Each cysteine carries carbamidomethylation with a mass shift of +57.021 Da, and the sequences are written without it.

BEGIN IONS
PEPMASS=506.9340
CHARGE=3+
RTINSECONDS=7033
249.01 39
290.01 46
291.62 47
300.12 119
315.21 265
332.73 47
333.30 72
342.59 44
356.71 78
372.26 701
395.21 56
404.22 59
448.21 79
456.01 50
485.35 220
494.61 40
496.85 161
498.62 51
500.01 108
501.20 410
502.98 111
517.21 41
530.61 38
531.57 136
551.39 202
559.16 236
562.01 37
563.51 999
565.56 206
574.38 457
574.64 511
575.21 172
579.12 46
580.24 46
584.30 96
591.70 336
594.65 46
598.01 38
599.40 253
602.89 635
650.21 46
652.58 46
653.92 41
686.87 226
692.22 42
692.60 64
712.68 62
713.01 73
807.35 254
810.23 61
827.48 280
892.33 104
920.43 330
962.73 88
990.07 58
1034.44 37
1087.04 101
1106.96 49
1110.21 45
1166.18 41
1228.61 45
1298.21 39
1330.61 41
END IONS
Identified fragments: y3 (315.21); y4 (372.26); y5 (485.35); y6 (599.40); y7(2+) (356.71); y8 (827.48); b6 (692.22); b7 (807.35); b8 (920.43); b9 (1034.44); b10(2+) (574.64); b11(2+) (602.89); b7-18(2+) (395.21); b10-18(2+) (565.56); b3-17 or y6(2+) (300.12); b13(2+) or y13-18(2+) (686.87); parent-18(3+) (501.20)
Interpretation: KGMDFIDINLGPAK [almost certain]
Monoisotopic mass: 1517.7912 Da
Error: -7.3 ppm
Matched intensity: 49%
Cleavages seen: 6 of 13
Protein match: Pterin-binding domain-containing protein (dnm_013350, A0A975BHW6)
Organism: Desulfonema magnum
Termini: one end was not made by the enzyme

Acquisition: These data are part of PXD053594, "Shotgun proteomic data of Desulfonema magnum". Source species: Desulfonema magnum str. Montpellier. Sample conditions: material: cells; medium: 3-phenylpropanoate; extract: whole-cell lysate, in-solution tryptic digest (shotgun). The protein sample was treated with trypsin for digestion. The peptides were measured on Bruker Daltonics amaZon series. Expect fragment mass errors of up to 0.5 m/z.